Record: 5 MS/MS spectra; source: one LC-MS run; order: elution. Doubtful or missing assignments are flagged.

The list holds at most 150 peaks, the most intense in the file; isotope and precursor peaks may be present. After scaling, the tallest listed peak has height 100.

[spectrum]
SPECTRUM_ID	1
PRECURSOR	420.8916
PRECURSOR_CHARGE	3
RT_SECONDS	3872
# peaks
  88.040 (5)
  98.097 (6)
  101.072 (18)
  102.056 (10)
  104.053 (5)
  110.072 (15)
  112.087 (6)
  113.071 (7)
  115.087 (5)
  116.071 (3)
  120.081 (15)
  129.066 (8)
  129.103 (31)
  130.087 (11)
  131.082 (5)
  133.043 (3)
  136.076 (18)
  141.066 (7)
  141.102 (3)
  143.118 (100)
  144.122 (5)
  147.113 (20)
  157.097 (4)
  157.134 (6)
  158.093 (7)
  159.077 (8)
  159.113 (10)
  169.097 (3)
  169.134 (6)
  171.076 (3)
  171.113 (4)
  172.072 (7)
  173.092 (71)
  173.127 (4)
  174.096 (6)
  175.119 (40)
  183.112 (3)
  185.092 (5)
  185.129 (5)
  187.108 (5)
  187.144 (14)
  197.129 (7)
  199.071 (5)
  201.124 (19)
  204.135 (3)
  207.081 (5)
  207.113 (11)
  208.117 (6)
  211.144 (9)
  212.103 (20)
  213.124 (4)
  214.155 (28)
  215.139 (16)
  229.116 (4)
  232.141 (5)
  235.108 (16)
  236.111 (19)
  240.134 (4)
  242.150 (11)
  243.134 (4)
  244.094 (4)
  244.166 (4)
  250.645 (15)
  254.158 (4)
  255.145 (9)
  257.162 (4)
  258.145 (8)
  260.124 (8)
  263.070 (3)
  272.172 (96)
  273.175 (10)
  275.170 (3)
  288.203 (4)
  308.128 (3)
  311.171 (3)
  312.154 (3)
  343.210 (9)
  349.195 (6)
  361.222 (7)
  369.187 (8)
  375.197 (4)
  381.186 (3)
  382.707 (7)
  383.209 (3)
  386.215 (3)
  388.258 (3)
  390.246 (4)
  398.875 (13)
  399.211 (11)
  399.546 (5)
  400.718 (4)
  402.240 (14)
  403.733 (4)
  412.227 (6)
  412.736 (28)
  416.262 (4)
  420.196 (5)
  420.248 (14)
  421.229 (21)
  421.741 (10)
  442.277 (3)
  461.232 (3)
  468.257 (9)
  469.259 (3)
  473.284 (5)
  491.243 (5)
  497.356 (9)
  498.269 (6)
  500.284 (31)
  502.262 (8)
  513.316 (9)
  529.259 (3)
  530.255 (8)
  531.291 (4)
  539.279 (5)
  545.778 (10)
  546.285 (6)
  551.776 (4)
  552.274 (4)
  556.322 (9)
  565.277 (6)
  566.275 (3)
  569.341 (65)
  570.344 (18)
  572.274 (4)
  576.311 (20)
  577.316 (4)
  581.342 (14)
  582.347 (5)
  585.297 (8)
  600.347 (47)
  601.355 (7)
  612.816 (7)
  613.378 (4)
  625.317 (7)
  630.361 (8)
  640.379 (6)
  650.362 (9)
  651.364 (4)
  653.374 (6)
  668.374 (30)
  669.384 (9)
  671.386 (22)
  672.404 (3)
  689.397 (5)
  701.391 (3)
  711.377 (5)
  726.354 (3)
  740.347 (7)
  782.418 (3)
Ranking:
#1 [Carbamidomethyl]-LSADQIGESRK: tentative
Measured neutral mass: 1259.653 Da
Peak identities:
147.113 y1
390.246 y3
576.311 y5
689.397 y6
502.262 y9++
545.778 y10++
171.113 b1
258.145 b2
129.103 y1-H2O
130.087 y1-NH3
671.386 y6-H2O
400.718 y7-NH3++
240.134 b2-H2O
311.171 b3-H2O
143.118 a1
88.040 imm D
101.072 imm Q
102.056 imm E
112.087 imm R-NH3
144.122 a1 13C
546.285 y10++ 13C
577.316 y5 13C

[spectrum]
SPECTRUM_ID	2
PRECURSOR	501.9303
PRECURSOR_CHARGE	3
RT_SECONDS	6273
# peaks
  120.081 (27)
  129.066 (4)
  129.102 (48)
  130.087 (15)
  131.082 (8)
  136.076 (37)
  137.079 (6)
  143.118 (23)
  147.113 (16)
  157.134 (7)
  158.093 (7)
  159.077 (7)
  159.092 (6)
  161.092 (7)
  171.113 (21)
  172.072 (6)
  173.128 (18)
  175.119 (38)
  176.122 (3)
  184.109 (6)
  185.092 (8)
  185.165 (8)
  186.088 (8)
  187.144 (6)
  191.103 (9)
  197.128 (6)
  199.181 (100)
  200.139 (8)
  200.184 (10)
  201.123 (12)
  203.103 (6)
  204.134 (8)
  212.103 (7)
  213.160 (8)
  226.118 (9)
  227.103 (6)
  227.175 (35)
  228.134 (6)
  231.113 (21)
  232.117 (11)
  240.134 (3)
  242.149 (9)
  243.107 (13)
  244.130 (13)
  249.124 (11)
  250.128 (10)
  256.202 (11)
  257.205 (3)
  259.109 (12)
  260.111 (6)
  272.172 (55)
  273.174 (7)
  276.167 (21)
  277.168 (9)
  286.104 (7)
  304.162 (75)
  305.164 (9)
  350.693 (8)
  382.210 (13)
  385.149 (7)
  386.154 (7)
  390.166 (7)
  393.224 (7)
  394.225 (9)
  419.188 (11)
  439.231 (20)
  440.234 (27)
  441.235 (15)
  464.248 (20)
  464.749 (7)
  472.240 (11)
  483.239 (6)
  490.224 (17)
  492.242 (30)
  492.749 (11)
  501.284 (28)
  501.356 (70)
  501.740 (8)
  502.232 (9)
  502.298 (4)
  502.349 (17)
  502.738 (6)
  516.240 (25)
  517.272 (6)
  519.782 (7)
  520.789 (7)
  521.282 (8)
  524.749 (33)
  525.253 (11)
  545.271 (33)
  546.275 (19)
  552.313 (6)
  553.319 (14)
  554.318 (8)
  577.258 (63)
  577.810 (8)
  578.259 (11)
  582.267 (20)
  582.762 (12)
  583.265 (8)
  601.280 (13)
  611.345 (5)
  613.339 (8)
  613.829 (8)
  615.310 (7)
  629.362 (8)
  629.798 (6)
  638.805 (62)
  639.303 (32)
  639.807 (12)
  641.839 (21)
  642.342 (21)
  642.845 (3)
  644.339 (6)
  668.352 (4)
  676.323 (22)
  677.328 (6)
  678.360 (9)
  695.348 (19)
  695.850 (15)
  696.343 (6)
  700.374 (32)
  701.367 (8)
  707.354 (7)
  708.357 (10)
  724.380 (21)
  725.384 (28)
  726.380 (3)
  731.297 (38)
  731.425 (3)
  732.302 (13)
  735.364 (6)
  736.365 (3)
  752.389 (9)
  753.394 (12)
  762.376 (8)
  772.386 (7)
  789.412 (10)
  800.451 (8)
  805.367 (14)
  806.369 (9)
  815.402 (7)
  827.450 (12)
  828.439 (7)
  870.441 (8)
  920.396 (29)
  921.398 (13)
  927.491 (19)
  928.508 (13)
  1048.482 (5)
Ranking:
#1 LLLDKDEVSADER selected as M+1: firm
Intensity explained: 33%
Cleavages seen: 12 of 12
Measured neutral mass: 1502.769 Da (M+1 peak)
Peak identities:
175.119 y1
304.162 y2
419.188 y3
490.224 y4
577.258 y5
676.323 y6
805.367 y7
920.396 y8
1048.482 y9
524.749 y9++
582.267 y10++
638.805 y11++
695.348 y12++
227.175 b2
827.450 b7
158.093 y1-NH3
516.240 y9-NH3++
629.798 y11-H2O++
199.181 a2
472.240 internal-LDKD
176.122 y1 13C
200.184 a2 13C
305.164 y2 13C
525.253 y9++ 13C
578.259 y5 13C
639.303 y11++ 13C
639.807 y11++ 13C2
677.328 y6 13C
695.850 y12++ 13C
806.369 y7 13C
921.398 y8 13C

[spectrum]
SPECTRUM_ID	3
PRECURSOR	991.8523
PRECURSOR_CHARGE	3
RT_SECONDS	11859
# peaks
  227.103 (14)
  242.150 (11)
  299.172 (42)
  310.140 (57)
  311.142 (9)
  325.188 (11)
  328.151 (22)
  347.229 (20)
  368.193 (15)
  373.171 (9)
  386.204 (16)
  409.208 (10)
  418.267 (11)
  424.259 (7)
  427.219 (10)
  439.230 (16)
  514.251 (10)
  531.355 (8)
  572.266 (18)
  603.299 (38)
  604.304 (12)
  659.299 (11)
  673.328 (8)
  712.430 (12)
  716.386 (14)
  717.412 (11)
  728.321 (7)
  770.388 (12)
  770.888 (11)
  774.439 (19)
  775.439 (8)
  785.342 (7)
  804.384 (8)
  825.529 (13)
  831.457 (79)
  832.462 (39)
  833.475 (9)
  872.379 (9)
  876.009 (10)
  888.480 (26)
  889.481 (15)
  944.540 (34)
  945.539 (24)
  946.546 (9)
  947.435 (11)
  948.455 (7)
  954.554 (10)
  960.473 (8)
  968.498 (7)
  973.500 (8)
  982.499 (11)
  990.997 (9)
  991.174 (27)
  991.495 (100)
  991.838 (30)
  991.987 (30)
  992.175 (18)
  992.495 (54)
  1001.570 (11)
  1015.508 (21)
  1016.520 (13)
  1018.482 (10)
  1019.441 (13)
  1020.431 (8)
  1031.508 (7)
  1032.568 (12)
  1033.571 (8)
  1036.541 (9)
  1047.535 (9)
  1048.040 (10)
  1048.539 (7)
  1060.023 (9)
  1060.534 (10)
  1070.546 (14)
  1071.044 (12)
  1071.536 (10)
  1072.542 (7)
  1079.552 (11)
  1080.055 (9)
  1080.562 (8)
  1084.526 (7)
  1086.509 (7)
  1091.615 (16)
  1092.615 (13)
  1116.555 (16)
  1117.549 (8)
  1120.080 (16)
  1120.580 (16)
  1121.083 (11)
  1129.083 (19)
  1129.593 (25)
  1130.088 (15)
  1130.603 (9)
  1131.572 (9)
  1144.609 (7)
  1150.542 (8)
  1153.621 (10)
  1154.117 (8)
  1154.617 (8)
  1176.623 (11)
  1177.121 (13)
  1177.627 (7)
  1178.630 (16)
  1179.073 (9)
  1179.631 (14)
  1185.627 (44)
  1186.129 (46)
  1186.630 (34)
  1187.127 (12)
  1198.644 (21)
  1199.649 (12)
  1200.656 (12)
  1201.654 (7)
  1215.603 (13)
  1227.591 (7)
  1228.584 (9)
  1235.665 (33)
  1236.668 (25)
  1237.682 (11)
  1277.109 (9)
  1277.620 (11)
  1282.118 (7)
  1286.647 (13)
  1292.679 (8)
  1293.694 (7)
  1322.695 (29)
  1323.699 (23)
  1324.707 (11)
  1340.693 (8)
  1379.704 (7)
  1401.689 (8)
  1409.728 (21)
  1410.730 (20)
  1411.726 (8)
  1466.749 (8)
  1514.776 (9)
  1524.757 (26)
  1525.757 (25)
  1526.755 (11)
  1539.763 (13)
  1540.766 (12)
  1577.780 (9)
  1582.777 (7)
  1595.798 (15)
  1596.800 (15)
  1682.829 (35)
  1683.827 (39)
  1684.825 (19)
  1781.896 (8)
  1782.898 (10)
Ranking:
#1 ILEKEVIEGDDLKQM[Oxidation]LEASVLPETVSA selected as M+1: tentative
Measured neutral mass: 2972.535 Da (M+1 peak)
Peak identities:
603.299 y6
716.386 y7
712.430 b6
954.554 b8
1079.552 b19++
1129.083 b20++
1185.627 b21++
1070.546 b19-H2O++
1120.080 b20-H2O++
1176.623 b21-H2O++
604.304 y6 13C
1071.044 b19-H2O++ 13C
1080.055 b19++ 13C
1080.562 b19++ 13C2
1120.580 b20-H2O++ 13C
1121.083 b20-H2O++ 13C2
1129.593 b20++ 13C
1130.088 b20++ 13C2
1177.121 b21-H2O++ 13C
1177.627 b21-H2O++ 13C2
1186.129 b21++ 13C
1186.630 b21++ 13C2
1187.127 b21++ 13C3

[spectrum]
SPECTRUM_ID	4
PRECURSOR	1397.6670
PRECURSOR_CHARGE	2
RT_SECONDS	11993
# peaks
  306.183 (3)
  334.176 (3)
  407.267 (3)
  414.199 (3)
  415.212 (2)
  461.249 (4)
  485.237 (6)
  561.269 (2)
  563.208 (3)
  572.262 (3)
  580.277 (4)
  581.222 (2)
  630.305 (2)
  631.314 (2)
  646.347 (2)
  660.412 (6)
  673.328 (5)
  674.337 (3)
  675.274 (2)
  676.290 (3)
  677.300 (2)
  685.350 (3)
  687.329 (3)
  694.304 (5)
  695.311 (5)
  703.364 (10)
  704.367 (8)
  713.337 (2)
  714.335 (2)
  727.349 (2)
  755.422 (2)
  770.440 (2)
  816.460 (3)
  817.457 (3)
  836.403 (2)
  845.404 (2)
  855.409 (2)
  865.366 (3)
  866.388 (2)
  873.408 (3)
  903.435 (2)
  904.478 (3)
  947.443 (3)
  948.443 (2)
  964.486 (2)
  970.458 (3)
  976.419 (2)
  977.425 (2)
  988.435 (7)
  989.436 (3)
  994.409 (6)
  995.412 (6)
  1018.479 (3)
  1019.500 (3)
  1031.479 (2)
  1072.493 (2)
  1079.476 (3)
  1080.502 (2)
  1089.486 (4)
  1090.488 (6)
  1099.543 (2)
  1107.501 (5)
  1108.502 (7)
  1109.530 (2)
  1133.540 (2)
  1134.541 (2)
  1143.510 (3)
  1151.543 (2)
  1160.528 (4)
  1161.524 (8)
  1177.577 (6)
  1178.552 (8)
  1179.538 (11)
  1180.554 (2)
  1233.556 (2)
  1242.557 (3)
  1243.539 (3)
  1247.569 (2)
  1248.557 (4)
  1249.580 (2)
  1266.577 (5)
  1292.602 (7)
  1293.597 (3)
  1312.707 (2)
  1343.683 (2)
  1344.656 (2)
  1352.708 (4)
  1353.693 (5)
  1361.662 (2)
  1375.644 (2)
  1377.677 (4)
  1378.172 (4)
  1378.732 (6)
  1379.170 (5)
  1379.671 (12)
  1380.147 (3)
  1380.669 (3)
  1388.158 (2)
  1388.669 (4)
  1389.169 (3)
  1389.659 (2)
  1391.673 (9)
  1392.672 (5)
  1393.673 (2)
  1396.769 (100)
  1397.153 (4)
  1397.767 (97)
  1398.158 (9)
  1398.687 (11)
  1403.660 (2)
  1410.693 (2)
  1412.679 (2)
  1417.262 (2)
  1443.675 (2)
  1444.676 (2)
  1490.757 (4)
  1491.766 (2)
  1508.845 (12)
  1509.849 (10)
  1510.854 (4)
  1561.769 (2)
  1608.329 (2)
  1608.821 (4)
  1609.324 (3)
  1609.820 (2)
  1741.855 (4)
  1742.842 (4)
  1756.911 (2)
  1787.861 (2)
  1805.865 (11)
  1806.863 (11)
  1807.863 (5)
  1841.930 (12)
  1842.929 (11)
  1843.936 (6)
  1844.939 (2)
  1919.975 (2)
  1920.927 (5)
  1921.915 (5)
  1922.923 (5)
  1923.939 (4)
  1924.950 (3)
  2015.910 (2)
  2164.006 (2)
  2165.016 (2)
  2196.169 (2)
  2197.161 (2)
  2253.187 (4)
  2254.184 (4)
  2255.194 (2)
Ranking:
#1 ALETSQGWDPM[Oxidation]AVVDGTDEDGPVFLK selected as M+1: good
Intensity explained: 19%
Cleavages seen: 14 of 25
Measured neutral mass: 2793.319 Da (M+1 peak)
Peak identities:
407.267 y3
660.412 y6
904.478 y8
1019.500 y9
1177.577 y11
1292.602 y12
1391.673 y13
1490.757 y14
1561.769 y15
1805.865 y17
903.435 y17++
2164.006 y20
415.212 b4
630.305 b6
687.329 b7
873.408 b8
988.435 b9
1160.528 y11-NH3
1741.855 y17-CH4SO
1787.861 y17-H2O
855.409 b8-H2O
1388.158 p-H2O++
1397.153 p++
989.436 b9 13C
1161.524 y11-NH3 13C
1293.597 y12 13C
1388.669 p-H2O++ 13C
1389.169 p-H2O++ 13C2
1389.659 p-H2O++ 13C3
1392.672 y13 13C
1393.673 y13 13C2
1491.766 y14 13C
1806.863 y17 13C
1807.863 y17 13C2
2165.016 y20 13C

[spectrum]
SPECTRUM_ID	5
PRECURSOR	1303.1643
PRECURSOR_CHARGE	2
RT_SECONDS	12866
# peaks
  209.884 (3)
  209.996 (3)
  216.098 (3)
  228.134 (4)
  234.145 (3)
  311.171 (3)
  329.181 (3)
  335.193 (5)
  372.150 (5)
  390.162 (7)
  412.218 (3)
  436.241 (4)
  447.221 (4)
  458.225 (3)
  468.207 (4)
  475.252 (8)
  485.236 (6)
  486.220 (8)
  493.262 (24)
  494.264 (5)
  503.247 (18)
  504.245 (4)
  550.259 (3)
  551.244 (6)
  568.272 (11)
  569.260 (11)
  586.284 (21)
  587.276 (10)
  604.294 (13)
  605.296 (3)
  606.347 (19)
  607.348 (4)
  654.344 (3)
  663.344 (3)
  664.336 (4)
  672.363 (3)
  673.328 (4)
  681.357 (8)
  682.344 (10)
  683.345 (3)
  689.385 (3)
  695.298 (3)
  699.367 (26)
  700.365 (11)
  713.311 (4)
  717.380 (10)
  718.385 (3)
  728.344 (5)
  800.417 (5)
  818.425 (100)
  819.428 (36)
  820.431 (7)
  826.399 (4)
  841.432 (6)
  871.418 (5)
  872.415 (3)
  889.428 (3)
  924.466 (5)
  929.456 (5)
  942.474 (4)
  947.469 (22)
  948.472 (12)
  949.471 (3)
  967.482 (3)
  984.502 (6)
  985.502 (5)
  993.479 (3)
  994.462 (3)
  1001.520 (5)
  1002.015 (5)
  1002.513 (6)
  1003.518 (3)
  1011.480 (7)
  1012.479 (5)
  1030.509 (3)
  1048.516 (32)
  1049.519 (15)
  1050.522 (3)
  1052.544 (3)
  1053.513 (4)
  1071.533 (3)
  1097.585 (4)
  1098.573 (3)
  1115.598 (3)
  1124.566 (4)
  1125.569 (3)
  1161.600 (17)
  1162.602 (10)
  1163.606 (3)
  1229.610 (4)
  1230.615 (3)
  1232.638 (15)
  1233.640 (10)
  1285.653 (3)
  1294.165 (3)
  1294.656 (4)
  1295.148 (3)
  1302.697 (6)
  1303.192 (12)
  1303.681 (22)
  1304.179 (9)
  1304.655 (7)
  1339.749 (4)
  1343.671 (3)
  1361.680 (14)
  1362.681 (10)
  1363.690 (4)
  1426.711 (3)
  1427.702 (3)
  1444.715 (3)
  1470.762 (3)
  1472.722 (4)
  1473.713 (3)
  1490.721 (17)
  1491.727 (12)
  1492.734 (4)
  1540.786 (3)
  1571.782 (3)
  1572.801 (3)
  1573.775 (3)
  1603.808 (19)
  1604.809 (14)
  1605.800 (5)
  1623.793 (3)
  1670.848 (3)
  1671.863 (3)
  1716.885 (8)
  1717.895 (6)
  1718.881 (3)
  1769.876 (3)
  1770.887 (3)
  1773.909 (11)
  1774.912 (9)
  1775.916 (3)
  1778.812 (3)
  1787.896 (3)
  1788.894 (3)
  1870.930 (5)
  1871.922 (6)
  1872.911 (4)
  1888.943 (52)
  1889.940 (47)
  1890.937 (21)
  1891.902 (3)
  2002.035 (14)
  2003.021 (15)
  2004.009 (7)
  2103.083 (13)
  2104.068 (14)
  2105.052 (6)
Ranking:
#1 SSTNLTIN[Deamidated]GLLEEALTEPDIGTTSK: firm
Intensity explained: 74%
Cleavages seen: 19 of 24
Measured neutral mass: 2604.314 Da
Peak identities:
234.145 y2
335.193 y3
436.241 y4
493.262 y5
606.347 y6
818.425 y8
947.469 y9
1048.516 y10
1161.600 y11
1232.638 y12
1361.680 y13
1490.721 y14
1603.808 y15
1716.885 y16
1773.909 y17
1888.943 y18
2002.035 y19
1001.520 y19++
2103.083 y20
390.162 b4
503.247 b5
604.294 b6
717.380 b7
889.428 b9
1115.598 b11
1444.715 b14
1787.896 b17
475.252 y5-H2O
800.417 y8-H2O
929.456 y9-H2O
1030.509 y10-H2O
1343.671 y13-H2O
1472.722 y14-H2O
1870.930 y18-H2O
372.150 b4-H2O
485.236 b5-H2O
486.220 b5-NH3
586.284 b6-H2O
699.367 b7-H2O
871.418 b9-H2O
984.502 b10-H2O
1097.585 b11-H2O
1098.573 b11-NH3
1426.711 b14-H2O
1427.702 b14-NH3
1540.786 b15-NH3
1769.876 b17-H2O
689.385 a7
1294.165 p-H2O++
216.098 internal-TN
228.134 internal-NL
311.171 internal-TNL-H2O
329.181 internal-TNL
494.264 y5 13C
504.245 b5 13C
605.296 b6 13C
607.348 y6 13C
700.365 b7-H2O 13C
718.385 b7 13C
819.428 y8 13C
820.431 y8 13C2
872.415 b9-H2O 13C
948.472 y9 13C
949.471 y9 13C2
985.502 b10-H2O 13C
1002.015 y19++ 13C
1002.513 y19++ 13C2
1049.519 y10 13C
1050.522 y10 13C2
1162.602 y11 13C
1163.606 y11 13C2
1233.640 y12 13C
1294.656 p-H2O++ 13C
1295.148 p-H2O++ 13C2
1362.681 y13 13C
1363.690 y13 13C2
1473.713 y14-H2O 13C
1491.727 y14 13C
1492.734 y14 13C2
1604.809 y15 13C
1605.800 y15 13C2
1717.895 y16 13C
1770.887 b17-H2O 13C
1774.912 y17 13C
1775.916 y17 13C2
1788.894 b17 13C
1871.922 y18-H2O 13C
1872.911 y18-H2O 13C2
1889.940 y18 13C
1890.937 y18 13C2

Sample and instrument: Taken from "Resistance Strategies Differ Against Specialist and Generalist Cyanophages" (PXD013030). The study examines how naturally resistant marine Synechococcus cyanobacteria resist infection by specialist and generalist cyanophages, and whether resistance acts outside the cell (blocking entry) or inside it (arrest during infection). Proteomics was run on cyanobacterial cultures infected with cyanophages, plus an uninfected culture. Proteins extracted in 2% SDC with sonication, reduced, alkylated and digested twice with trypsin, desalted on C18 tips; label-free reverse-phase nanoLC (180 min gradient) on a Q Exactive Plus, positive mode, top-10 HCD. Recorded for this sample: organism: Synechococcus; treatment: cyanophage infection. Proteins were proteolysed with trypsin. Fragmentation was done with HCD.